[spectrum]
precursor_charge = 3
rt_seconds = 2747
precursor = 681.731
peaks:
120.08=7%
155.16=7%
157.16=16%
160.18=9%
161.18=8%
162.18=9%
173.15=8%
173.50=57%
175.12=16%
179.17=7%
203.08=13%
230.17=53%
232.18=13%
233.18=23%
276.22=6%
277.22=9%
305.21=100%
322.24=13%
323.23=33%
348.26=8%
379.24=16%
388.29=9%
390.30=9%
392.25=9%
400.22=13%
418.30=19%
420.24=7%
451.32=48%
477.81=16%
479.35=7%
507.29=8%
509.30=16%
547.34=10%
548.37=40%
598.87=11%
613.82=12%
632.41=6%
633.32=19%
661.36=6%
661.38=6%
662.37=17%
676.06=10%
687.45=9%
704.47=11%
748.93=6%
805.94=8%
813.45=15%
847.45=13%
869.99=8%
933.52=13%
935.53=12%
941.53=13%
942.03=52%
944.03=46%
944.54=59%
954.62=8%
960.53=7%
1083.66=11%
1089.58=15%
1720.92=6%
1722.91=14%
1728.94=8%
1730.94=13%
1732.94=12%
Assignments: 451.32 [y1 +K(+304.21)]; 548.37 [y2 +P]; 704.47 [y3 +R]; 954.62 [y5 +HI]; 477.81 [y5 2+]; 1083.66 [y6 +E]; 598.87 [y7 2+ +L]; 748.93 [y10 2+ +NGE]; 813.45 [y11 2+ +E]; 418.30 [b1 +(+304.21)-L]; 547.34 [b2 +E]; 661.38 [b3 +N]; 847.45 [b5 +GE]; 960.53 [b6 +L]; 1089.58 [b7 +E]; 613.82 [b8 2+ +H]; 687.45 [y3-NH3]; 661.36 [b9-H2O 2+]; 390.30 [a1]; 676.06 [precursor-NH3 3+]; 305.21 [intact tag]
Top hit: (+304.21)-LENGELEHIRPK(+304.21)
Confidence: confident, 99%
Other possibilities: nothing close
Mods: a TMTpro tag on the N-terminus and a TMTpro tag on K12 | Elemental formula: C78[13C]14H153N21[15N]4O26 | Explained intensity: 35% | Bonds covered: 10 of 11 | Protein match: Platelet-activating factor acetylhydrolase IB subunit alpha1 (Pafah1b3, O35263) | Protein positions: 85-96 | Organism: Rattus norvegicus

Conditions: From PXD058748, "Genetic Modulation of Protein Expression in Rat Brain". Taxonomy: Rattus norvegicus. The sample: material: whole brain. Proteins were proteolysed with trypsin. The mass spectrometer used was Orbitrap Fusion, with HCD as the fragmentation method.